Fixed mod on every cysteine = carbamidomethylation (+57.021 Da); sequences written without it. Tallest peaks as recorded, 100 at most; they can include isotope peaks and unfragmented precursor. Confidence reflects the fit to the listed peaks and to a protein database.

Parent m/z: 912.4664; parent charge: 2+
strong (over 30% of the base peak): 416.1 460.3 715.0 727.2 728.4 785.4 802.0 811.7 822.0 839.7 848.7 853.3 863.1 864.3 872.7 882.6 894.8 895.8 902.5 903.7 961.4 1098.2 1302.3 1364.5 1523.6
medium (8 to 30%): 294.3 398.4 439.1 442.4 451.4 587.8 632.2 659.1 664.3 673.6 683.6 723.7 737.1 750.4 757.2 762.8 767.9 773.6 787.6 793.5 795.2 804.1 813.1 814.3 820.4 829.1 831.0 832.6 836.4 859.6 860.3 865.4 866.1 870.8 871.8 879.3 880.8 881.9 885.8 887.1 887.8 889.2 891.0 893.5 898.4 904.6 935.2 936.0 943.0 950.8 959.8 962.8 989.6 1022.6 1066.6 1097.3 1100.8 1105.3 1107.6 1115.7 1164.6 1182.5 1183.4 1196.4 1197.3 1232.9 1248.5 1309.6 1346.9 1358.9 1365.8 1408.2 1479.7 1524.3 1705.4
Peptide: KGDDVIVHASLNDNQAK
P(correct): 99%
PTMs: none; Calculated monoisotopic mass: 1822.9173 Da; Error: +0.5 ppm; Protein's organism: Serendipita vermifera
Matched peaks: 460.3 is y4+, 802.0 is y7+, 889.2 is y8+, 1097.3 is y10+, 1196.4 is y11+, 1309.6 is y12+, 1523.6 is y14+, 848.7 is y16++, 416.1 is b4+, 727.2 is b7+, 935.2 is b9+, 1364.5 is b13+, 903.7 is precursor-H2O++, 1197.3 is y11+ iso1

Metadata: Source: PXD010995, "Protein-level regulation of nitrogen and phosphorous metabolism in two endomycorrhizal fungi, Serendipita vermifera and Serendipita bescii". Sample: Serendipita vermifera MAFF 305830. Experimental condition: method: 2D LC-MS/MS, LTQ Orbitrap. Digestion was done with trypsin. Fragment m/z values are accurate only to about 0.5.